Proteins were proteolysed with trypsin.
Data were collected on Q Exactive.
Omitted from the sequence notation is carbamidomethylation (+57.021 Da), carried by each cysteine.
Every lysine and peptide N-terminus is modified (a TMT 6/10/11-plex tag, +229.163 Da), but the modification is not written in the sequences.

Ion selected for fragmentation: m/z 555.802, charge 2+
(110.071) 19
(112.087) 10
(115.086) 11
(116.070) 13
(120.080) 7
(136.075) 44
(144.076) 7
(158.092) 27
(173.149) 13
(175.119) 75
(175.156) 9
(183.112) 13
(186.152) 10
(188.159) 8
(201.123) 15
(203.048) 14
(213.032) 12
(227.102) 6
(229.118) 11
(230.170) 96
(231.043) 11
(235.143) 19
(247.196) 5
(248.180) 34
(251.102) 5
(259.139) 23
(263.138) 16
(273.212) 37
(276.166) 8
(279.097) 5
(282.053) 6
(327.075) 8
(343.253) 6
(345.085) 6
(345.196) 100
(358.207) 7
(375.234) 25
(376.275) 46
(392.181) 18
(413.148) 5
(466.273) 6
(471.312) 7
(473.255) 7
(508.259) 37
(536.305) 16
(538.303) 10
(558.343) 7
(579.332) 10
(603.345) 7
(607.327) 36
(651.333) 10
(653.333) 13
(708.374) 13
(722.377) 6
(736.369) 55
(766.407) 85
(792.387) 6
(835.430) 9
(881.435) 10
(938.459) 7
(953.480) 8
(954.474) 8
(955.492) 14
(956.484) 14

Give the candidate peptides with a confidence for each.
N[+0.9840]YVEVTR
Confidence: secure, 99%

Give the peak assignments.
- y1 +R, 175.119
- y2 +T, 276.166
- y3 +V, 375.234
- y5 +VE, 603.345
- y6 +Y, 766.407
- b1 +N[+0.9840], 345.196
- b2 +Y, 508.259
- b3 +V, 607.327
- b4 +E, 736.369
- b5 +V, 835.430
- y1-NH3, 158.092
- y2-NH3, 259.139
- y3-NH3, 358.207
- a3, 579.332
- a4, 708.374
- internal-VT-H2O, 183.112
- internal-VT, 201.123
- internal-VE, 229.118
- internal-YV-CO, 235.143
- internal-YV, 263.138
- internal-YVE, 392.181
- R-NH3 immonium, 112.087
- Y immonium, 136.075
- tag ion, 230.170

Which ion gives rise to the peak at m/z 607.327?
m/z 607.327 is labelled b3, which refers to the first 3 residues (NYV), charge 1+.

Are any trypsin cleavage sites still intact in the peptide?
Count: 0.

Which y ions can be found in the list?
y1, y2, y3, y5 and y6.